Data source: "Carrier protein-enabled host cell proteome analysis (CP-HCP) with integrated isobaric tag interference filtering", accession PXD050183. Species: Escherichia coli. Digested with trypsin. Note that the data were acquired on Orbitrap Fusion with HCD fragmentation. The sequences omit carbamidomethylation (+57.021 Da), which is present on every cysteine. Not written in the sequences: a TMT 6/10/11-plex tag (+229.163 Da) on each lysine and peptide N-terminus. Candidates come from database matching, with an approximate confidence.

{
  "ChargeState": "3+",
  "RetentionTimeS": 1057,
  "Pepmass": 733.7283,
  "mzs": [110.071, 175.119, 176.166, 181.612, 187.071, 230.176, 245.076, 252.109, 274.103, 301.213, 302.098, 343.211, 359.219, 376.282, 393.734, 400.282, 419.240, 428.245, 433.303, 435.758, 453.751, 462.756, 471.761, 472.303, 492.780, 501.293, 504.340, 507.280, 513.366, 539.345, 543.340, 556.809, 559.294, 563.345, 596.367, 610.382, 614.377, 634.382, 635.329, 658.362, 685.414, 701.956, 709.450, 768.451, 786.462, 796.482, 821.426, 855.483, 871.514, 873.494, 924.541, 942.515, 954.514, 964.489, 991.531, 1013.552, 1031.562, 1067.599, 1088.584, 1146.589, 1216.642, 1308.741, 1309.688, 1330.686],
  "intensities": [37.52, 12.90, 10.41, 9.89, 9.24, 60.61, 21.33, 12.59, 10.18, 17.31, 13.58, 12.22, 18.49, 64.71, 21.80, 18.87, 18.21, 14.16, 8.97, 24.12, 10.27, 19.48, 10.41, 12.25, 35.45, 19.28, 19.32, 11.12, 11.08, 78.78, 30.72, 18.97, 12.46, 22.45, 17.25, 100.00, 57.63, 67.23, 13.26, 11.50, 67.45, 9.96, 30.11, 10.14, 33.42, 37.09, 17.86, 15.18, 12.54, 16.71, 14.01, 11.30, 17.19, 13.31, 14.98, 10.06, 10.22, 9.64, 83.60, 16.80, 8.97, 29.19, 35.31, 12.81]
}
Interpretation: ELAAATSSADEGASVAYK
Estimated probability: 0.99
Next best: -
Modifications: only the fixed ones; Molecular formula: C89[13C]8H157N21[15N]2O34; Error: +7.2 ppm; Backbone bonds with an ion: 15 of 17; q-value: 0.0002; Neutral mass: 2198.163 Da
Fragment matches: y1+ (376.28), y2+ (539.35), y3+ (610.38), y4+ (709.45), y5+ (796.48), y7+ (924.54), b1+ (359.22), b2+ (472.30), b3+ (543.34), b4+ (614.38), b5+ (685.41), b6+ (786.46), b7+ (873.49), b9+ (1031.56), b10+ (1146.59), b4-H2O+ (596.37), b6-H2O+ (768.45), b7-H2O+ (855.48), b8-H2O+ (942.52), b9-H2O+ (1013.55), int AD (187.07), int DE (245.08), int SAD (274.10)